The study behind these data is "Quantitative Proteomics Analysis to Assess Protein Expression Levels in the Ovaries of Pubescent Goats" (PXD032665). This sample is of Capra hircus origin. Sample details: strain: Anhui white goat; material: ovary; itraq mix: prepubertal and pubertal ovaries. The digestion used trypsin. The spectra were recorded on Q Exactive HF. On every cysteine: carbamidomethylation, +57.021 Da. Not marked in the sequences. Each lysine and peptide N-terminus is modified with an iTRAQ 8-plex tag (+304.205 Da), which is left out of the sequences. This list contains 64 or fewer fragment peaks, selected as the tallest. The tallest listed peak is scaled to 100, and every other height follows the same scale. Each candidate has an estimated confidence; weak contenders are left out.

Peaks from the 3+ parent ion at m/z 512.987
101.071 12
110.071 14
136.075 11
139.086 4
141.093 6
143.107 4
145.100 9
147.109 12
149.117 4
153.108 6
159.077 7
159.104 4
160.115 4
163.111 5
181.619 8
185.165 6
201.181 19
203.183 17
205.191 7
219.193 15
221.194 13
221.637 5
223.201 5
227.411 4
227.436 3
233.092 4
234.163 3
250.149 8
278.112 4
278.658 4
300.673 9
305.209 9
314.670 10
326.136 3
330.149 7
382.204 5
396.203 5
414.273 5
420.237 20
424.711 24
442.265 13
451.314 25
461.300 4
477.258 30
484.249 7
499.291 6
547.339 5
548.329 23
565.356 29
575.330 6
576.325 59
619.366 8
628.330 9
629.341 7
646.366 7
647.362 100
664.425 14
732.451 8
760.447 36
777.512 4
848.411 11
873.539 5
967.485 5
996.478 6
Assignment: N(deam)GVALIVNK
Certainty: 70%
Other possibilities: N(deam)GVAIIVNK 30%
Leucine and isoleucine cannot be told apart here.
Peak identities (best match):
451.314 y1
565.356 y2
664.425 y3
777.512 y4
420.237 b1
477.258 b2
576.325 b3
647.362 b4
760.447 b5
548.329 a3
619.366 a4
732.451 a5
305.209 tag ion